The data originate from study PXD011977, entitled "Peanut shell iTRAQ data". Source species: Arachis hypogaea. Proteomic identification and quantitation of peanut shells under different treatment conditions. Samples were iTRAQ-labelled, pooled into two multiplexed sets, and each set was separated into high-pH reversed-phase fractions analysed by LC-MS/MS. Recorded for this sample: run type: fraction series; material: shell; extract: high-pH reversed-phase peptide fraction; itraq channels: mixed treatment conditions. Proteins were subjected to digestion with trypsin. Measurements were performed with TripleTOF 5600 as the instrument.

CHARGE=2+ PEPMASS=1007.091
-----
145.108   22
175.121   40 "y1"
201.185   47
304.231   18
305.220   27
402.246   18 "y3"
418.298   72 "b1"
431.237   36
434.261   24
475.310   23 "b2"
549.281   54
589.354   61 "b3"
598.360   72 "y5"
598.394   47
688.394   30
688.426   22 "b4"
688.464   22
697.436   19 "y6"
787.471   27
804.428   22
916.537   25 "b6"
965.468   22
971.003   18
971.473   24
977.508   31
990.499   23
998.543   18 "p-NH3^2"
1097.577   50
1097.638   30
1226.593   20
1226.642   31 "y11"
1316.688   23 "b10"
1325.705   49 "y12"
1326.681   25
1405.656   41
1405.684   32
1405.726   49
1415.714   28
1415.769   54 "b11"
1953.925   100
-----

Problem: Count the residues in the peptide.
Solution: Peptide length = 16 residues.

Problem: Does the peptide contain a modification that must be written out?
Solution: Yes, the following: an iTRAQ 8-plex tag on the N-terminus.

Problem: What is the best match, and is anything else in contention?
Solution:
1. (+304.21)-LGNVVEGNTQVPVVQR: 0.99

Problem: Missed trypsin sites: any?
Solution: No, none.